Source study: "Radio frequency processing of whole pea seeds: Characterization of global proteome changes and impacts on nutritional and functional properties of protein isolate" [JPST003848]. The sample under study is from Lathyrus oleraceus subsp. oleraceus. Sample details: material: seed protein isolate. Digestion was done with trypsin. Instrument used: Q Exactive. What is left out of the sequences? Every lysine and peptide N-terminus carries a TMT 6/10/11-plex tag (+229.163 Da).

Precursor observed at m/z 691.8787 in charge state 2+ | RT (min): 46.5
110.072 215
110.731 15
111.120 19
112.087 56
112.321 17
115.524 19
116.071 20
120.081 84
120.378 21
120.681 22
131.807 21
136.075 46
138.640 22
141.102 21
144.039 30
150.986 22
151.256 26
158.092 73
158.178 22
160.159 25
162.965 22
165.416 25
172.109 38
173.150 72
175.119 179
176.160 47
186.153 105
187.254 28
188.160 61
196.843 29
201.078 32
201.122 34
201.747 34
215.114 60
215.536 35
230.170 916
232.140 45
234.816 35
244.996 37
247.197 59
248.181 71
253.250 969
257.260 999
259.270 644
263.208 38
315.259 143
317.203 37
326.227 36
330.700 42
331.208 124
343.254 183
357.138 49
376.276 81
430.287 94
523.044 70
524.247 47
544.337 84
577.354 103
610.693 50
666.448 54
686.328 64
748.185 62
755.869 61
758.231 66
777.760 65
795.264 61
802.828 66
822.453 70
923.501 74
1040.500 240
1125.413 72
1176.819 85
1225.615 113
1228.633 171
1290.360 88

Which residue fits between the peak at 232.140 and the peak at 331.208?
Observed 99.068, residue mass 99.068, matched to valine (V).

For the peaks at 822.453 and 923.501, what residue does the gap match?
That is a gap of 101.048, so it matches threonine (T) (residue mass 101.048).

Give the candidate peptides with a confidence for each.
ISFTGSTEVGR, probability 99%

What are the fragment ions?
intact tag 230.17; y10 1040.50; b1 343.25; y1 175.12; a1 315.26; y3 331.21; b3 577.35; b2 430.29; immonium F 120.08; b7 923.50; y1-NH3 158.09; b6 822.45; y2-NH3 215.11; immonium R-NH3 112.09; y2 232.14

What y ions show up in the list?
y1, y2, y3 and y10.

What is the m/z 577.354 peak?
Ion: b3. m/z: 577.354. Corresponds to the first 3 residues (ISF), charge 1+.

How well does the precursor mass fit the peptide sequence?
That is an error of +1.7 ppm, since the calculated m/z is 691.8775.